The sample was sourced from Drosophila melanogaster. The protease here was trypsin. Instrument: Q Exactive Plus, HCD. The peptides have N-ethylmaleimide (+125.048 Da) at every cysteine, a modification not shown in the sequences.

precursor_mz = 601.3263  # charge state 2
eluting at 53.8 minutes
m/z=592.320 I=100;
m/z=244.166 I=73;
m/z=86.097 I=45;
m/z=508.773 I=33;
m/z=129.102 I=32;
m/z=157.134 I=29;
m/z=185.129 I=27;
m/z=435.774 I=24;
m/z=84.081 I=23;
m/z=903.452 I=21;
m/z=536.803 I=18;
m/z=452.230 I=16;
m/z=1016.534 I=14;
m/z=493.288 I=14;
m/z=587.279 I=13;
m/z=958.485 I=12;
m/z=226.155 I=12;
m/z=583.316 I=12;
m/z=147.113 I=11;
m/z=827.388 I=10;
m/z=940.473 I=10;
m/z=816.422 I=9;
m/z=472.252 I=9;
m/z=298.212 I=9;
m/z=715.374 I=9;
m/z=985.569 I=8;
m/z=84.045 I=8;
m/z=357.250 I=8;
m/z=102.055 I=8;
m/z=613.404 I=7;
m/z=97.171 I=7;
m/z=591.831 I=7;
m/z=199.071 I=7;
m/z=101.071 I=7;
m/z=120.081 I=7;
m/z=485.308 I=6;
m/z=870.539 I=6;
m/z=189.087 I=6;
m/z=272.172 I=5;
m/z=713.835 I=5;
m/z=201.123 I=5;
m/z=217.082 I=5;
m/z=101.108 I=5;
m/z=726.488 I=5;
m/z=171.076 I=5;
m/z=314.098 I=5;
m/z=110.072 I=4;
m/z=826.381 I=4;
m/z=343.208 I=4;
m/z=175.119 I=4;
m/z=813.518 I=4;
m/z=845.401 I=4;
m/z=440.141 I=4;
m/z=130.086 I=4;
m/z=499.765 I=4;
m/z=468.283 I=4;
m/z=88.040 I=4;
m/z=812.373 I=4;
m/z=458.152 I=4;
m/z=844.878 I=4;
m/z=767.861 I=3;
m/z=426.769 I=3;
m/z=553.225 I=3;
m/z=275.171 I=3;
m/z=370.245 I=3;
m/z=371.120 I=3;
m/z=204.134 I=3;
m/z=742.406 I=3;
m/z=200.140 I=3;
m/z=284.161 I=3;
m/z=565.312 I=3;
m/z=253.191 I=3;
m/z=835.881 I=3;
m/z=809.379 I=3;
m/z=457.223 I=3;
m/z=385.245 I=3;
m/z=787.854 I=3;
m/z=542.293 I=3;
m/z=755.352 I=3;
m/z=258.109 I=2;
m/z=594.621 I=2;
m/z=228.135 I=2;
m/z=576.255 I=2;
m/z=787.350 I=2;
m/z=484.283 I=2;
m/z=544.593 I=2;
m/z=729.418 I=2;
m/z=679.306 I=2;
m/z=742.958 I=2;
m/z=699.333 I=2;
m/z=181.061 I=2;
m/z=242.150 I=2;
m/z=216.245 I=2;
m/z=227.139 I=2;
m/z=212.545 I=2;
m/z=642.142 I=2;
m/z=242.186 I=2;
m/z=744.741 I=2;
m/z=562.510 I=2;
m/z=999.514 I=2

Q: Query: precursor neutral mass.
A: From (m/z − 1.00728) × 2 we get 1200.638 Da.

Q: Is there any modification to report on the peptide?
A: None.

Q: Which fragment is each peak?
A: 84.045 is Imm-E-H2O, 84.081 is Imm-K-NH3, 86.097 is Imm-L/I, 88.040 is Imm-D, 101.071 is Imm-Q, 101.108 is Imm-K, 102.055 is a1, 129.102 is y1-H2O, 130.086 is y1-NH3, 147.113 is y1, 189.087 is a2, 199.071 is b2-H2O, 201.123 is internal SL, 217.082 is b2, 226.155 is y2-H2O, 227.139 is y2-NH3, 242.150 is internal QL, 242.186 is internal LK, 244.166 is y2, 314.098 is b3-H2O, 357.250 is y3, 370.245 is internal LKQ, 371.120 is b4-H2O, 426.769 is y8-H2O^2, 435.774 is y8^2, 458.152 is b5-H2O, 468.283 is y4-NH3, 484.283 is y9-H2O^2, 485.308 is y4, 493.288 is y9^2, 536.803 is y10^2, 592.320 is p-H2O^2, 613.404 is y5, 699.333 is b7-H2O, 726.488 is y6, 813.518 is y7, 827.388 is b8-H2O, 845.401 is b8, 870.539 is y8, 940.473 is b9-H2O, 958.485 is b9, 985.569 is y9

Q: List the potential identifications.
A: ESDGSLKQLPK
Est. probability: 0.99

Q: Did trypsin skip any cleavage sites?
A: 1 in total, after K7.

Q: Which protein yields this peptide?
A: Alanine--tRNA ligase, cytoplasmic (AlaRS, Q9VLM8), residues 224 to 234; number of other genes with the same peptide: 1.